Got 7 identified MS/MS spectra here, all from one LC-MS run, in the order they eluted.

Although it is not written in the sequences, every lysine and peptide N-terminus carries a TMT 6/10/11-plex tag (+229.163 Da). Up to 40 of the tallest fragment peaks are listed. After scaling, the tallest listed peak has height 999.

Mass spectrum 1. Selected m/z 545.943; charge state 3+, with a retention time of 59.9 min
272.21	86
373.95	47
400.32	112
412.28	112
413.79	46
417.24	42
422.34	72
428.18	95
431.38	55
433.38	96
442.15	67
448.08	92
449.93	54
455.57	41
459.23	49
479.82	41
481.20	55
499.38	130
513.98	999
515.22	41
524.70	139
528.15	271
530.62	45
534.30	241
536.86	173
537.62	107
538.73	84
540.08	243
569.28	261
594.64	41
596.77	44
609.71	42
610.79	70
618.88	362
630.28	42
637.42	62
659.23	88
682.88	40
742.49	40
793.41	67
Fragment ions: 272.21 y2 | 400.32 y3 | 499.38 y4 | 742.49 y6 | 422.34 y7++ | 793.41 b5 | 448.08 b6++ | 569.28 b8++ | 618.88 b9++ | 682.88 b10++ | 412.28 b2-H2O
Call: EAEAYTNEVQPR, 99%
Mods: only the fixed ones; Formula: C67[13C]4H111N18[15N]O25

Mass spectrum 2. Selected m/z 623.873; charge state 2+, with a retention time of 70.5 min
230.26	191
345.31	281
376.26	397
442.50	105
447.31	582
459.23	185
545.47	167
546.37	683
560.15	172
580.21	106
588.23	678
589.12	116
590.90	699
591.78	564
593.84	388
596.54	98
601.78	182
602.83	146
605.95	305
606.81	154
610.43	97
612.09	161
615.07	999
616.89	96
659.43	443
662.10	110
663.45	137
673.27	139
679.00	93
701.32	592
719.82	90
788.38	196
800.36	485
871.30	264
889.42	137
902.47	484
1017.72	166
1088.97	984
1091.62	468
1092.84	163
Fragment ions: 376.26 y1 | 447.31 y2 | 546.37 y3 | 659.43 y4 | 788.38 y5 | 902.47 y6 | 345.31 b1 | 459.23 b2 | 588.23 b3 | 701.32 b4 | 800.36 b5 | 871.30 b6 | 560.15 a3 | 615.07 parent-H2O++ | 589.12 b3 M+1
Call: DNEIVAK, 99%
Mods: only the fixed ones; Formula: C49[13C]8H97N11[15N]2O17

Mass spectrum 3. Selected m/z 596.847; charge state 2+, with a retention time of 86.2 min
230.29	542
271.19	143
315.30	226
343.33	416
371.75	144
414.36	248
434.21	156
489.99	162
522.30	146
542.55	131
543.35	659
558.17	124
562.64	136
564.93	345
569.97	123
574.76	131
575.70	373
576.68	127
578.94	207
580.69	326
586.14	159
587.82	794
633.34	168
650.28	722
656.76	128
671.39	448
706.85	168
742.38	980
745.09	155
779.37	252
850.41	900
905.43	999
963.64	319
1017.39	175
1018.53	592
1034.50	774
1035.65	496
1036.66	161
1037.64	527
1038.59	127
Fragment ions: 522.30 y4 | 650.28 y5 | 779.37 y6 | 850.41 y7 | 343.33 b1 | 414.36 b2 | 543.35 b3 | 671.39 b4 | 742.38 b5 | 905.43 b6 | 1018.53 b7 | 271.19 y2-NH3 | 434.21 y3-NH3 | 633.34 y5-NH3 | 315.30 a1 | 587.82 parent-H2O++
Call: LAEQAYIR, 99%
Mods: only the fixed ones; Formula: C51[13C]4H90N13[15N]O15

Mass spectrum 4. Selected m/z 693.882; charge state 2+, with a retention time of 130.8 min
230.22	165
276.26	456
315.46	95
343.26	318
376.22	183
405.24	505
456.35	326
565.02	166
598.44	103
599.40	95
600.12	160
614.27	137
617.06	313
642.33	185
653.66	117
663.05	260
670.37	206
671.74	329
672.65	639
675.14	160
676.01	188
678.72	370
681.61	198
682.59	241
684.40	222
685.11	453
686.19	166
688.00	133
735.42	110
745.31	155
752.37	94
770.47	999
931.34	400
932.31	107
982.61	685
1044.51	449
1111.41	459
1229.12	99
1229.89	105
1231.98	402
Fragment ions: 276.26 y2 | 405.24 y3 | 745.31 y6 | 931.34 y7 | 1044.51 y8 | 343.26 b1 | 456.35 b2 | 642.33 b3 | 770.47 b4 | 982.61 b6 | 752.37 b4-H2O | 685.11 parent-H2O++ | 932.31 y7 M+1
Call: LLWQPDETR, 99%
Mods: only the fixed ones; Formula: C60[13C]4H100N15[15N]O18

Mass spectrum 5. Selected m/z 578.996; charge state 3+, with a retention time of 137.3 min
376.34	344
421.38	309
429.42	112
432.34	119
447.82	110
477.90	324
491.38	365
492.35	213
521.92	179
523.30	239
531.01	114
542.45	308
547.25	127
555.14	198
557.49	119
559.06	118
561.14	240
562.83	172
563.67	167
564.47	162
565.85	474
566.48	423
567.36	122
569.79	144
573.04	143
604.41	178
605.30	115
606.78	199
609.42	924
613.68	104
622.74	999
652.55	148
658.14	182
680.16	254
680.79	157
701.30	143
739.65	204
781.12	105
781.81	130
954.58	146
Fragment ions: 376.34 y1 | 523.30 y2 | 447.82 y5++ | 421.38 b6++ | 954.58 b7 | 477.90 b7++ | 606.78 b9++ | 542.45 b3 or b8++ | 652.55 y3 or y9-H2O++ | 573.04 parent-H2O+++
Call: ALQNNAIEEFK, 90%
Mods: only the fixed ones; Formula: C72[13C]8H129N17[15N]2O23

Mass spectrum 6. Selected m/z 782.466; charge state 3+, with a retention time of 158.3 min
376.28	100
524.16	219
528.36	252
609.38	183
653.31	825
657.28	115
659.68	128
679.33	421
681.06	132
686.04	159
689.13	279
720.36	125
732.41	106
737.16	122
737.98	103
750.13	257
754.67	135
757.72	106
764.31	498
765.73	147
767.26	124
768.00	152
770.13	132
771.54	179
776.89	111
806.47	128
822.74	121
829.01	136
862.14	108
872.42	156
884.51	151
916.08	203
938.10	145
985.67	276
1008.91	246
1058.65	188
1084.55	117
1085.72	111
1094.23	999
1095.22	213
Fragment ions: 376.28 y1 | 681.06 y8++ | 916.08 y12++ | 872.42 b6 | 1084.55 b8 | 806.47 b11++ | 862.14 b12-H2O++ | 985.67 b14++ or b7
Call: VGEEVEIVGIKETQK, 99%
Mods: only the fixed ones; Formula: C96[13C]12H184N21[15N]3O32

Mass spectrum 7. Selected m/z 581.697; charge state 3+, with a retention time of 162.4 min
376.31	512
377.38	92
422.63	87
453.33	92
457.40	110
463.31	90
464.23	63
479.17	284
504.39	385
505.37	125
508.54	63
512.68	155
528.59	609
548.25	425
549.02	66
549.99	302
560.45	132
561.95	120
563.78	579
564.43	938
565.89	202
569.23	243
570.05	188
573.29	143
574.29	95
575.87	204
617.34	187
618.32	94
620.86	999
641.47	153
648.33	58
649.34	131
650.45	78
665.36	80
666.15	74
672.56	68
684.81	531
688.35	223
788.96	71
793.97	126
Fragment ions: 376.31 y1 | 504.39 y2 | 617.34 y3 | 688.35 y4 | 528.59 b9++ | 563.78 b10++ | 620.86 b11++ | 684.81 b12++ | 575.87 parent-H2O+++ | 377.38 y1 M+1 | 505.37 y2 M+1 | 618.32 y3 M+1
Call: AATAEVAIVAIQK, 90%
Mods: only the fixed ones; Formula: C73[13C]8H141N17[15N]2O22

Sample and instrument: The proteins underwent trypsin digestion. Fragment spectra were generated by CID and measured on Orbitrap Fusion Lumos. Fragments were measured at unit resolution, so match them within 0.5 m/z.